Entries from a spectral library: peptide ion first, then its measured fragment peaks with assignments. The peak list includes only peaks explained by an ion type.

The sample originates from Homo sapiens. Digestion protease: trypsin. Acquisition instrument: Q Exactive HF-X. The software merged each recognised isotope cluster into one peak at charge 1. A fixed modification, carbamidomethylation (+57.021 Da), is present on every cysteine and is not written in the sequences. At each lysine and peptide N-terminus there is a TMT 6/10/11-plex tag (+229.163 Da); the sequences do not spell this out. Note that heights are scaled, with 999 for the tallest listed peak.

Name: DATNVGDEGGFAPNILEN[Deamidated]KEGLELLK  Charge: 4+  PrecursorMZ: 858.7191
BEGIN PEAKS
102.055 144 <imm(E)>,
120.081 994 <imm(F)>,
212.104 587 <internal-PN>,
230.171 999 <tag ion>,
245.078 87 <internal-DE>,
302.099 107 <internal-GDE>,
325.188 302 <internal-PNI>,
345.198 96 <b1+>,
359.121 73 <internal-GDEG>,
376.277 498 <y1+>,
416.236 101 <b2+>,
489.361 181 <y2+>,
517.284 156 <b3+>,
602.446 127 <y3+>,
631.328 548 <b4+>,
702.401 130 <a5+>,
730.396 462 <b5+>,
731.489 72 <y4+>,
787.417 227 <b6+>,
901.593 84 <y6+>,
902.444 344 <b7+>,
1030.639 65 <y7+>,
1031.489 167 <b8+>,
1088.510 133 <b9+>,
1145.532 421 <b10+>,
1292.600 93 <b11+>,
1363.634 73 <b12+>,
1387.898 868 <y8+>,
1502.925 405 <y9+>,
1631.970 283 <y10+>,
1745.055 314 <y11+>,
1858.139 104 <y12+>,
1972.184 84 <y13+>,
2069.234 586 <y14+>,
2140.275 83 <y15+>
END PEAKS
Estimated confidence: 0.98